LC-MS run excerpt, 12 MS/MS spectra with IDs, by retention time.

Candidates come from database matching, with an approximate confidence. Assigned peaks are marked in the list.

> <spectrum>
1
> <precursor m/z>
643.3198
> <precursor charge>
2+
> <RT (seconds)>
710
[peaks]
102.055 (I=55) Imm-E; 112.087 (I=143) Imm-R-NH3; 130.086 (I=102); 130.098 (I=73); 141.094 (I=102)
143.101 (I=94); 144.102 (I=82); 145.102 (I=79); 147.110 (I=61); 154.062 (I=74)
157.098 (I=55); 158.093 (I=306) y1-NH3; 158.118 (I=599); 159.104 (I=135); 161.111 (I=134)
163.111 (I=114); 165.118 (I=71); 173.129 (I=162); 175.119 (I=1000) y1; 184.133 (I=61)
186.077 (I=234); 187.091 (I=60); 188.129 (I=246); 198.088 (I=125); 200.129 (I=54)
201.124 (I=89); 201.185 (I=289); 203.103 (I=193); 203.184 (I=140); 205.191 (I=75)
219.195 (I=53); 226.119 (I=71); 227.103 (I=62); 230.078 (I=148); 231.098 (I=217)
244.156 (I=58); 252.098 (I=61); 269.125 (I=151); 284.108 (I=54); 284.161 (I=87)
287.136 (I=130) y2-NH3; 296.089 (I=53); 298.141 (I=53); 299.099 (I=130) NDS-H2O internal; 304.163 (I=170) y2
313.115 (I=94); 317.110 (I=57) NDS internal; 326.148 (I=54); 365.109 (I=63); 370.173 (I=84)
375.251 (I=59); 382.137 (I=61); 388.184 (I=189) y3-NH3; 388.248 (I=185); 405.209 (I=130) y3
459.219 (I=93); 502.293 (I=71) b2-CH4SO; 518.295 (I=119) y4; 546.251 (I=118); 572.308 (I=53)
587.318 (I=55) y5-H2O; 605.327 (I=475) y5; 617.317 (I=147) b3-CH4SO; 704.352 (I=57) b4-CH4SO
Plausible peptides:
1. (+304.21)-M(+15.99)NDSLTER | 99%
PTMs: an iTRAQ 8-plex tag on the N-terminus and oxidation on M1
Precursor mass error: -2.8 ppm
Protein: Transmembrane protein 63a (Tmem63a, A0A0G2JVY4)
Precursor neutral mass: 1284.625 Da
Residues whose order the peaks leave open: M1-D3

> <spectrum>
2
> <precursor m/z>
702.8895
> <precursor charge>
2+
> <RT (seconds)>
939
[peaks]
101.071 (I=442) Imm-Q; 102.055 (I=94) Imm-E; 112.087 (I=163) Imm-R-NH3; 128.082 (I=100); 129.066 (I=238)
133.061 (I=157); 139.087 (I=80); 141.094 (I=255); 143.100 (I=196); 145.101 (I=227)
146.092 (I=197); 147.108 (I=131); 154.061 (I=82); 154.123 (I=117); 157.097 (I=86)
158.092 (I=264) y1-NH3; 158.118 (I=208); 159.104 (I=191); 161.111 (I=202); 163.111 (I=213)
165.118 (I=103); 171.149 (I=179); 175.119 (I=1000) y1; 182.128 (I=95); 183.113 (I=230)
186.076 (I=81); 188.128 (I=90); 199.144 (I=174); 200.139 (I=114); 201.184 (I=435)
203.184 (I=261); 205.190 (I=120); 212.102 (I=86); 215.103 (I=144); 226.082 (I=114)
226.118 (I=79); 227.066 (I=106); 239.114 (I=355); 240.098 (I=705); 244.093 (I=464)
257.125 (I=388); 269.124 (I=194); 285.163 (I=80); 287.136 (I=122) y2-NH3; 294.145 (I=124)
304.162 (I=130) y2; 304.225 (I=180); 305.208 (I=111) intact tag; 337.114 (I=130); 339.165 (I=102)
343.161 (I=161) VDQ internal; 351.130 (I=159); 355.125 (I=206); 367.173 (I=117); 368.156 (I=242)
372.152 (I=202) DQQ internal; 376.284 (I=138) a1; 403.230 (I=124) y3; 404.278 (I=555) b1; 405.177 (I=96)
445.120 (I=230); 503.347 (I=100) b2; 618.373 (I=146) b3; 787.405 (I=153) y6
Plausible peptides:
1. (+304.21)-VVDQQQVER | 99%
PTMs: an iTRAQ 8-plex tag on the N-terminus
Precursor mass error: -2.2 ppm
Protein: Transcriptional regulator ATRX (Atrx, A0A8I6GFB1)
Precursor neutral mass: 1403.764 Da
Residues whose order the peaks leave open: none

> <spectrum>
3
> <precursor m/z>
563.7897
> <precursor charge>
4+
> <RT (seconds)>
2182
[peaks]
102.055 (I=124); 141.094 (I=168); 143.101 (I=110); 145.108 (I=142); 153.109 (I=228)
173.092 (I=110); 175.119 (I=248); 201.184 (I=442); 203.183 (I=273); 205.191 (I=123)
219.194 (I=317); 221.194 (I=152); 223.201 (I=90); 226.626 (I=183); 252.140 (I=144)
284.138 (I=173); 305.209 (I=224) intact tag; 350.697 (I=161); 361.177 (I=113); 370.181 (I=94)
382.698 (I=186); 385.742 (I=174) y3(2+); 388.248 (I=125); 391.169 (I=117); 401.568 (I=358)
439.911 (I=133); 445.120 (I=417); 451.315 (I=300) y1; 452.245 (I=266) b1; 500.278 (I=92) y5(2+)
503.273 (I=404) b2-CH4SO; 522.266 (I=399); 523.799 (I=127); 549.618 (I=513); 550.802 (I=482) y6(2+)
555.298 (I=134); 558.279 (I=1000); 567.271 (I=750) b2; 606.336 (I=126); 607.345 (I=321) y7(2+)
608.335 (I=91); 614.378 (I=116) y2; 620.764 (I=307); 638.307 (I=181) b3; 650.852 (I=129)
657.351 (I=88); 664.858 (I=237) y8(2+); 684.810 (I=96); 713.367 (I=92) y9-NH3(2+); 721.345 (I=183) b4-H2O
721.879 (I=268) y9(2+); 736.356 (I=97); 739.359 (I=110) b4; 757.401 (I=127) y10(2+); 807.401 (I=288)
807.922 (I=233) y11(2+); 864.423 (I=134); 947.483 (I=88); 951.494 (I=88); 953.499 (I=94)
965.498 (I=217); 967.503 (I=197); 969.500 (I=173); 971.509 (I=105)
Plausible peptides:
1. (+304.21)-M(+15.99)DATANDITNDRYK(+304.21) | 99%
PTMs: an iTRAQ 8-plex tag on the N-terminus, oxidation on M1 and an iTRAQ 8-plex tag on K14
Precursor mass error: -3.0 ppm
Protein: Protein disulfide-isomerase A4 (Pdia4, P38659)
Precursor neutral mass: 2251.130 Da
Residues whose order the peaks leave open: N10-D11

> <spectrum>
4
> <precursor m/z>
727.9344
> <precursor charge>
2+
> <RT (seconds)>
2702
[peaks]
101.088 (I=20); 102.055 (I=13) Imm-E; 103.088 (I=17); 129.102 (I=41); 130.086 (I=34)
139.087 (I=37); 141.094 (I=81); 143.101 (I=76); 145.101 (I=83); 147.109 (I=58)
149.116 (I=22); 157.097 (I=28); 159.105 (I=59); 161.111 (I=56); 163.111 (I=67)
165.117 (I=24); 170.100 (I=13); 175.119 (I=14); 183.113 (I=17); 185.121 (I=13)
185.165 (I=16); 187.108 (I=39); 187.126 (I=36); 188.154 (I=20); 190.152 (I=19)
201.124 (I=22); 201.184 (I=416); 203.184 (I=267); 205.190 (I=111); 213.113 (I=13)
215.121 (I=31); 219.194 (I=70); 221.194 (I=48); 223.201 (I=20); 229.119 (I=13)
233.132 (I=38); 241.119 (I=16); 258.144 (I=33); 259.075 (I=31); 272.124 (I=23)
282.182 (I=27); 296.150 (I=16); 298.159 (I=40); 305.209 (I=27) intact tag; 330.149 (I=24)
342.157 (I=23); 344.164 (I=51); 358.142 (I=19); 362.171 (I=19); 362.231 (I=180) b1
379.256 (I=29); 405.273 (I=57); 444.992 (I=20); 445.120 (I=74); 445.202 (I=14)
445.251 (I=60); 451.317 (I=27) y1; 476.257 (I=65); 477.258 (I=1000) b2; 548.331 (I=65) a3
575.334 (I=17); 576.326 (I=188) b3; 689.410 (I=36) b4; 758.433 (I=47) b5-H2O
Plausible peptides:
1. (+304.21)-GDVISVEK(+304.21) | 99%
PTMs: an iTRAQ 8-plex tag on the N-terminus and an iTRAQ 8-plex tag on K8
Precursor mass error: -4.1 ppm
Protein: Integrin-linked kinase-associated serine/threonine phosphatase 2C (Ilkap, Q9Z1Z6)
Precursor neutral mass: 1453.854 Da
Residues whose order the peaks leave open: S5-E7

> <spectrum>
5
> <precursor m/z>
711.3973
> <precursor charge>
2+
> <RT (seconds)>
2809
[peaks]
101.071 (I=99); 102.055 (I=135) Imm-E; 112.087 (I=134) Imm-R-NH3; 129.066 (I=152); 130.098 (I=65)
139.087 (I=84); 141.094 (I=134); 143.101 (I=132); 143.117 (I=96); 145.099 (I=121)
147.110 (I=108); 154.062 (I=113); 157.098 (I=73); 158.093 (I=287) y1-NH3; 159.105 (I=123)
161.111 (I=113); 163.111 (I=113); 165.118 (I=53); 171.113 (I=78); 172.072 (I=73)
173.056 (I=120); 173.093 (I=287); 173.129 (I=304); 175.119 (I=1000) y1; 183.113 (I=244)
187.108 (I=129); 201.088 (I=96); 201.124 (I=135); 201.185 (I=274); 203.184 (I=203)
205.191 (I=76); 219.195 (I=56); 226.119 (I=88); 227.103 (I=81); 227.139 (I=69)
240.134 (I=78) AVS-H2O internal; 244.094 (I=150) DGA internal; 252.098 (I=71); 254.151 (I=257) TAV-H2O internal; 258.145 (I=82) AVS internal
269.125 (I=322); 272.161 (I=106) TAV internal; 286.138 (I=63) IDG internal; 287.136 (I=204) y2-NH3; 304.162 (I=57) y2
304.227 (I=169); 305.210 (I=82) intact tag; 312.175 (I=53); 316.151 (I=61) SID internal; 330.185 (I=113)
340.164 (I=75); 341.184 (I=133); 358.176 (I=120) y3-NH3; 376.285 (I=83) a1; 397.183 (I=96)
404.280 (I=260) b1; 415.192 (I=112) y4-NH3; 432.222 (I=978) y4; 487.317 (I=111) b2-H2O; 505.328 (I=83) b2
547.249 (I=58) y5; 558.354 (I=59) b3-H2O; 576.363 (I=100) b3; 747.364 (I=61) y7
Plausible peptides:
1. (+304.21)-VTAVSIDGAER | 99%
PTMs: an iTRAQ 8-plex tag on the N-terminus
Precursor mass error: -2.0 ppm
Protein: Torsin-1A-interacting protein 2 (Tor1aip2, Q6P752)
Precursor neutral mass: 1420.780 Da
Residues whose order the peaks leave open: S5-I6, G8-A9

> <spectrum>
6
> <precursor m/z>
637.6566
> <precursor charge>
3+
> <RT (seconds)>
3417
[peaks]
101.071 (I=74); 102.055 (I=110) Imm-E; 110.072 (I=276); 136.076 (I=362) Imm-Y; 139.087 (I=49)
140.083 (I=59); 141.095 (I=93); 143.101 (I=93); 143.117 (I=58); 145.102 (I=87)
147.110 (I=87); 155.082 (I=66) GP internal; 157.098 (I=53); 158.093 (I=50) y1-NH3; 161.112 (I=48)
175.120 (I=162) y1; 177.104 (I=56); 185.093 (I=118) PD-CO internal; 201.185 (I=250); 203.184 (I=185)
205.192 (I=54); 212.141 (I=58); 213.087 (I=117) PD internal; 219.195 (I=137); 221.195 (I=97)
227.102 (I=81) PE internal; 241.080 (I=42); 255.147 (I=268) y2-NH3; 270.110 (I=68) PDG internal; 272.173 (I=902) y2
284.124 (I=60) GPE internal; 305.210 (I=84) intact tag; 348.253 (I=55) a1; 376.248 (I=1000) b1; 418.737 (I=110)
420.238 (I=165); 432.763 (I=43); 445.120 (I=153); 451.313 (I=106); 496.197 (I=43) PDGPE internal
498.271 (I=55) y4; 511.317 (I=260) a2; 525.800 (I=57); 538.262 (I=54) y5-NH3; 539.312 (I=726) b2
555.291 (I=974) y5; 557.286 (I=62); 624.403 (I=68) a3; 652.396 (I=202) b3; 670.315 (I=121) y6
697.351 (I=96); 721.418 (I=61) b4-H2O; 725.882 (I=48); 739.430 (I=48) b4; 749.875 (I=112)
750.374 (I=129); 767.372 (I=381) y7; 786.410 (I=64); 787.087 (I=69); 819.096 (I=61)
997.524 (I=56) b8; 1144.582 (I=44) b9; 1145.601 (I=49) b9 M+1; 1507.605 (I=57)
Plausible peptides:
1. (+304.21)-AYLSSGGGFPDGPEPR | 99%
PTMs: an iTRAQ 8-plex tag on the N-terminus
Precursor mass error: +0.1 ppm
Precursor neutral mass: 1909.948 Da
Residues whose order the peaks leave open: S5-G8, P13-E14

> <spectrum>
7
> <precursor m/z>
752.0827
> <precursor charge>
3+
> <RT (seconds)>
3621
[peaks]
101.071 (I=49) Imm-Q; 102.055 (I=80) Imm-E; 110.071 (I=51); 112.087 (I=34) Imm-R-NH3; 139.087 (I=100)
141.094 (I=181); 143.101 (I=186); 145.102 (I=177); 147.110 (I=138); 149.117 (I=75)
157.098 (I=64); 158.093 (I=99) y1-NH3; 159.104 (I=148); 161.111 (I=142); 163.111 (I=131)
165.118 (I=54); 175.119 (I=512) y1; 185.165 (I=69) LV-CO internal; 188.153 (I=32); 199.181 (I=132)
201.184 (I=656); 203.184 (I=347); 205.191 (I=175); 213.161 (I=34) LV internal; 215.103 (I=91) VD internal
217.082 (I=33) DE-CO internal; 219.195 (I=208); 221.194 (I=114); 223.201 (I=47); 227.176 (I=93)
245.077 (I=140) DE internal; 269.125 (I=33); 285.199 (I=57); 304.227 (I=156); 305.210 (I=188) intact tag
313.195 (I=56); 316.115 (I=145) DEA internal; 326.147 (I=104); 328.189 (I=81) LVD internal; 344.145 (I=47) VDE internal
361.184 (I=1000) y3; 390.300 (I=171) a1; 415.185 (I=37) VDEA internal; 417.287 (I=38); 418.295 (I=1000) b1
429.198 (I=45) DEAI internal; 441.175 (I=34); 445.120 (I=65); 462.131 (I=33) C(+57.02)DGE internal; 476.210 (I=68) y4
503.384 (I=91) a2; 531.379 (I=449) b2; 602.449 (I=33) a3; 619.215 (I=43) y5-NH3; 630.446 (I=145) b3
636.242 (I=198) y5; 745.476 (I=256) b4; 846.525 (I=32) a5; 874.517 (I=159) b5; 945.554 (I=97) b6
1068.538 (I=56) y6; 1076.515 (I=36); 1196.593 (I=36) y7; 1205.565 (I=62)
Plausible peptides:
1. (+304.21)-LLVDEAIQK(+304.21)C(+57.02)DGER | 99%
PTMs: an iTRAQ 8-plex tag on the N-terminus, an iTRAQ 8-plex tag on K9 and carbamidomethylation on C10
Precursor mass error: +0.6 ppm
Protein: Serine--tRNA ligase, cytoplasmic (Sars1, Q6P799)
Precursor neutral mass: 2253.226 Da
Residues whose order the peaks leave open: G12-E13

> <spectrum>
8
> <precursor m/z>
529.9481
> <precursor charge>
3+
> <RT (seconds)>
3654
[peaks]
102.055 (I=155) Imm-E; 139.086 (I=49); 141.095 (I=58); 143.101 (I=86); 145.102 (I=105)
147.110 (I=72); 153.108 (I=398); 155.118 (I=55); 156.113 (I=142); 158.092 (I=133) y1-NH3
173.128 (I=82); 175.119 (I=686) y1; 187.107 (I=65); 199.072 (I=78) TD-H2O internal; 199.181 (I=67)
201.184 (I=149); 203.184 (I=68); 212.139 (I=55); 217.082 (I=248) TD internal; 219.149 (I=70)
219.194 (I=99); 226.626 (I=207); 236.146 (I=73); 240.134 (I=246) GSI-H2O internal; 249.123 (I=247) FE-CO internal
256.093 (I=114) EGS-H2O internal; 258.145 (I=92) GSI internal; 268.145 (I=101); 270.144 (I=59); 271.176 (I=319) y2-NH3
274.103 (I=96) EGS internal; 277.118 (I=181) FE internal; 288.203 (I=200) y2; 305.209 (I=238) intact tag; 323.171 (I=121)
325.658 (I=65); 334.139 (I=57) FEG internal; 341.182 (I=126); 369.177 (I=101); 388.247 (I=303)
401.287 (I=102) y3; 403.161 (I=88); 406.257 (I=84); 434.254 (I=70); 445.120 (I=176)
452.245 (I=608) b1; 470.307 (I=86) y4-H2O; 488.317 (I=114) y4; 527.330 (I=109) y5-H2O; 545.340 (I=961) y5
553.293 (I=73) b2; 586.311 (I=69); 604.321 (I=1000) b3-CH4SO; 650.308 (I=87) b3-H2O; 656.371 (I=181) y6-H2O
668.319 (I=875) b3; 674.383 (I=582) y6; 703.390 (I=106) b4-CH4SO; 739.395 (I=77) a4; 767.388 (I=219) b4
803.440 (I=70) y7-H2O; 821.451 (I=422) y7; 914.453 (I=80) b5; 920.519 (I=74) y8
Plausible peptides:
1. (+304.21)-M(+15.99)TDVFEGSIIR | 99%
PTMs: an iTRAQ 8-plex tag on the N-terminus and oxidation on M1
Precursor mass error: -3.5 ppm
Precursor neutral mass: 1586.822 Da
Residues whose order the peaks leave open: none

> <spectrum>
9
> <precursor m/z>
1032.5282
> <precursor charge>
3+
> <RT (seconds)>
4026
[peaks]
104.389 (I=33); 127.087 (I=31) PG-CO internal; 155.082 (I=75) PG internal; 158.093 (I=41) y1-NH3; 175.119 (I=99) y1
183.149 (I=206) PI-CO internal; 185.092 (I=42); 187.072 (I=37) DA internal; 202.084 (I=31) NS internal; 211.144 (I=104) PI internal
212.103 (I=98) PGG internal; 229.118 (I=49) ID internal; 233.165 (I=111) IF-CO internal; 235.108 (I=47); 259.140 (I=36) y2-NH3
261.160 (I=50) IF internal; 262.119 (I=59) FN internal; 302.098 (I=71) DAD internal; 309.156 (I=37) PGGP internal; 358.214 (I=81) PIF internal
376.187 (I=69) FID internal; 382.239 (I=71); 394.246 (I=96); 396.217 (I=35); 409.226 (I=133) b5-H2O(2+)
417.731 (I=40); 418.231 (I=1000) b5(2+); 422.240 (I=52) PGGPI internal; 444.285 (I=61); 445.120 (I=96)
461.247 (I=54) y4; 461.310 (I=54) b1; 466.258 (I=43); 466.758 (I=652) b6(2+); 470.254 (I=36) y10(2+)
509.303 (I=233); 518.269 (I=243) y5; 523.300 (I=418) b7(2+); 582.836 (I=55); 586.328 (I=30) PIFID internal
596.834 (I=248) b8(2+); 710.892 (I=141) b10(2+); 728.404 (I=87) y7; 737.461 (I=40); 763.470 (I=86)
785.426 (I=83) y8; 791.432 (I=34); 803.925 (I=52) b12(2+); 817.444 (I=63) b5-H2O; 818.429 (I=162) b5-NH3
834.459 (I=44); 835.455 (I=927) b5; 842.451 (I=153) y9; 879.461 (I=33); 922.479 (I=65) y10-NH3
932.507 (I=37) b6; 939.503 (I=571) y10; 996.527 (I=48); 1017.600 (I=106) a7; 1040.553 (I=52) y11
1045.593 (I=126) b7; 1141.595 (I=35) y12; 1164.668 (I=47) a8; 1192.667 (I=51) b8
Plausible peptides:
1. (+304.21)-RTGTDPIFIDADFNSTTPGGPIGGQTR | 99%
PTMs: an iTRAQ 8-plex tag on the N-terminus
Precursor mass error: +0.0 ppm
Precursor neutral mass: 3094.563 Da
Residues whose order the peaks leave open: T2-D5, I9-D10, A11-D12, F13-S15, P21-I22, G24-T26

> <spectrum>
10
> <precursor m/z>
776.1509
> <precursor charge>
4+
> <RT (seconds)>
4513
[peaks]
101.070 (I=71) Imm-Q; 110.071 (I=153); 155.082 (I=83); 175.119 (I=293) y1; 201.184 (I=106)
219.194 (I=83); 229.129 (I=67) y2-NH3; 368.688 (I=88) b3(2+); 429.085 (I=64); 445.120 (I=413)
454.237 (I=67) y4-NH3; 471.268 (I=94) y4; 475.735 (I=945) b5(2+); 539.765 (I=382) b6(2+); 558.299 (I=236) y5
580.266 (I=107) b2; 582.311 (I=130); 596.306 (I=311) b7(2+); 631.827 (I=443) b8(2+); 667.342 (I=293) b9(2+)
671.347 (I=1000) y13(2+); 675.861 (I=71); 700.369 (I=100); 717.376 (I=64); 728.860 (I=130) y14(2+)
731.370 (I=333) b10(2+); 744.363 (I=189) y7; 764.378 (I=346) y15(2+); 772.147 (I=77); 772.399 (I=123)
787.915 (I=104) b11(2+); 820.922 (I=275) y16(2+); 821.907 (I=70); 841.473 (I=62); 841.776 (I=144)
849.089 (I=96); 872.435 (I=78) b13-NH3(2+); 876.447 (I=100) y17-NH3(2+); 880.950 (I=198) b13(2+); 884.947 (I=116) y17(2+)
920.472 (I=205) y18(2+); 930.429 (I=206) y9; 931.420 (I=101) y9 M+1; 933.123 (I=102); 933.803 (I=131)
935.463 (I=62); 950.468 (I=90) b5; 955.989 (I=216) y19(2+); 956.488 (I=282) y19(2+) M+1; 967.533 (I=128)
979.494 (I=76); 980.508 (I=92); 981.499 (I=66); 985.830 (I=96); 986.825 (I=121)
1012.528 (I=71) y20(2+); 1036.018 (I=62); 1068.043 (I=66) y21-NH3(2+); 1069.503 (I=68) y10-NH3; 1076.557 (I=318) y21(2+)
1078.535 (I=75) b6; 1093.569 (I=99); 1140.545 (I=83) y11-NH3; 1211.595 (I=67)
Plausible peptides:
1. (+304.21)-C(+57.02)DRVDQLAAQLADLAARGEGESPQAR | 90%
PTMs: an iTRAQ 8-plex tag on the N-terminus and carbamidomethylation on C1
Precursor mass error: +3.8 ppm
Protein: Vinculin (Vcl, P85972)
Precursor neutral mass: 3100.574 Da
Residues whose order the peaks leave open: C1-D2, V4-D5, L14-R17, G18-E19, G20-E21, P23-A25

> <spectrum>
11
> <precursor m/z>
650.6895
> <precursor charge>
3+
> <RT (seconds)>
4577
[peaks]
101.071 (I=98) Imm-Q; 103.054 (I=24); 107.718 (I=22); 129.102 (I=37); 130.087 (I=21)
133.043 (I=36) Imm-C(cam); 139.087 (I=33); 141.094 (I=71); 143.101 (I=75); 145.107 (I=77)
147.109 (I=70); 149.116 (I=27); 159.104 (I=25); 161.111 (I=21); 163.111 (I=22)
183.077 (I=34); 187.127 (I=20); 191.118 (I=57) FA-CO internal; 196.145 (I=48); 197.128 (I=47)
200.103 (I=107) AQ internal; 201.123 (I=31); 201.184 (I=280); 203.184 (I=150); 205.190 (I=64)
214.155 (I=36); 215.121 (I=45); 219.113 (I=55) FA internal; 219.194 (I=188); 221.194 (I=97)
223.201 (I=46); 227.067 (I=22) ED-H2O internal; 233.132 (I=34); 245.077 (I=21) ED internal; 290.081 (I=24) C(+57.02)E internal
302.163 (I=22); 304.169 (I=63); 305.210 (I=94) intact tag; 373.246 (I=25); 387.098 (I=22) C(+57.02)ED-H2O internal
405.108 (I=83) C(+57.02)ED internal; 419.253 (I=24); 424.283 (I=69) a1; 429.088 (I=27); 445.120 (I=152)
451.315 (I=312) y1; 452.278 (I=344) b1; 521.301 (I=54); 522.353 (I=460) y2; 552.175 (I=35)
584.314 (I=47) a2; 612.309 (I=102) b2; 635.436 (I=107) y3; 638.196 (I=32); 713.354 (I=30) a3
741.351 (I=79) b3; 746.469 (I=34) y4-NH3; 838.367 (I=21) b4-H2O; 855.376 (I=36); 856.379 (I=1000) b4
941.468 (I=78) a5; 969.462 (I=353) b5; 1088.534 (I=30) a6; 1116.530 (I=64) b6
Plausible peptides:
1. (+304.21)-FC(+57.02)EDLFAQIAK(+304.21) | 99%
PTMs: an iTRAQ 8-plex tag on the N-terminus, carbamidomethylation on C2 and an iTRAQ 8-plex tag on K11
Precursor mass error: -3.9 ppm
Precursor neutral mass: 1949.047 Da
Residues whose order the peaks leave open: A7-Q8

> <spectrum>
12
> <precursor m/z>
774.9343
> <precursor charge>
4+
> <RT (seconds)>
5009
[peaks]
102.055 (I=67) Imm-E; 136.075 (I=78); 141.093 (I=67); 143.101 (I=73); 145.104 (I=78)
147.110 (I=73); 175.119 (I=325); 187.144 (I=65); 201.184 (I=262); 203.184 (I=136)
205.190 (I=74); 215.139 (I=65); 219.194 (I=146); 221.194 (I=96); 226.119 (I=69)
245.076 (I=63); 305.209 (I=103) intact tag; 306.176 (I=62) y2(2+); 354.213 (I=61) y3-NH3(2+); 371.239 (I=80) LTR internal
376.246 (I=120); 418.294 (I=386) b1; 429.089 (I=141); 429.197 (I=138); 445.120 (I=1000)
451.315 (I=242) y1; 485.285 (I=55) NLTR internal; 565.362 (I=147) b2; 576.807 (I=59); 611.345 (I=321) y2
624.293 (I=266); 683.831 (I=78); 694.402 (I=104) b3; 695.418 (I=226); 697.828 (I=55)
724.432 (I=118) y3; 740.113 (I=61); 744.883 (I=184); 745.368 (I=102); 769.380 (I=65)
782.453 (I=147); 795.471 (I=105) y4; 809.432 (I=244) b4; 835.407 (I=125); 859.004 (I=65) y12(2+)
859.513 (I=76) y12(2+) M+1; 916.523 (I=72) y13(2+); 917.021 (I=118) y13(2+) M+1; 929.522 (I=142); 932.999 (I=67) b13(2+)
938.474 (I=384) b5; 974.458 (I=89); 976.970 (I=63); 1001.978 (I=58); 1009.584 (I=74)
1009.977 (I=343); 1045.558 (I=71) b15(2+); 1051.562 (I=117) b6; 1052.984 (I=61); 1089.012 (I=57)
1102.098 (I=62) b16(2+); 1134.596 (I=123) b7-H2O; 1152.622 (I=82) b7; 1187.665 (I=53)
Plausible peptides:
1. (+304.21)-LFEDELTLDNLTRPQLVALC(+57.02)K(+304.21) | 99%
PTMs: an iTRAQ 8-plex tag on the N-terminus, carbamidomethylation on C20 and an iTRAQ 8-plex tag on K21
Precursor mass error: -2.2 ppm
Protein: Mitochondrial proton/calcium exchanger protein (Letm1, Q5XIN6)
Precursor neutral mass: 3095.708 Da
Residues whose order the peaks leave open: N10-R13, P14-Q15

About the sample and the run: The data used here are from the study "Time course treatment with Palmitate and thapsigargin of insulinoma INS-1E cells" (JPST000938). In terms of species, the sample is from Rattus rattus. Recorded for this sample: material: INS-1E insulinoma cells; strain: INS-1E. The peptides come from proteins digested with trypsin. Instrument = LTQ Orbitrap Velos; fragmentation = HCD.